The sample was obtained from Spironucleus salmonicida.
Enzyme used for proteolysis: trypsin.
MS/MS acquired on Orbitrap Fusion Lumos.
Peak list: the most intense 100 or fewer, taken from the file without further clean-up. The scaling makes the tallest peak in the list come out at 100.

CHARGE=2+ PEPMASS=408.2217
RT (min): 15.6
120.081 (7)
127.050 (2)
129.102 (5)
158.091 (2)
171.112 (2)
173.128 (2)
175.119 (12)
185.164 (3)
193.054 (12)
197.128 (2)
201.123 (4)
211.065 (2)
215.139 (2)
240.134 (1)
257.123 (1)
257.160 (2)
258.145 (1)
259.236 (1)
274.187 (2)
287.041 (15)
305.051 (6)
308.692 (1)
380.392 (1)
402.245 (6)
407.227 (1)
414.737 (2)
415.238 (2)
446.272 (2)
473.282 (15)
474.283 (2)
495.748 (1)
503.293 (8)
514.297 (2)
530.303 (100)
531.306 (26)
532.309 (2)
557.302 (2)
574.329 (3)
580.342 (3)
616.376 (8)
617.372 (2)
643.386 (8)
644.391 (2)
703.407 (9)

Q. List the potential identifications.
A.
  GDIGAQVR, probability 99%

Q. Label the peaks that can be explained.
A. 175.119 [y1], 274.187 [y2], 402.245 [y3], 473.282 [y4], 530.303 [y5], 643.386 [y6], 158.091 [y1-NH3], 257.160 [y2-NH3], 258.145 [a3], 171.112 [int. IG], 257.123 [int. GAQ], 474.283 [y4 iso1], 531.306 [y5 iso1], 532.309 [y5 iso2], 644.391 [y6 iso1]

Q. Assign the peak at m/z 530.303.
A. m/z 530.303 is labelled y5, which refers to the last 5 residues (GAQVR), charge 1+.

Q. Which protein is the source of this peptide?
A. Tubulin specific chaperone D (SS50377_14335, V6LY89), residues 760 to 767.

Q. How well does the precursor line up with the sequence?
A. By calculation the m/z is 408.2221, which means an error of -1.1 ppm.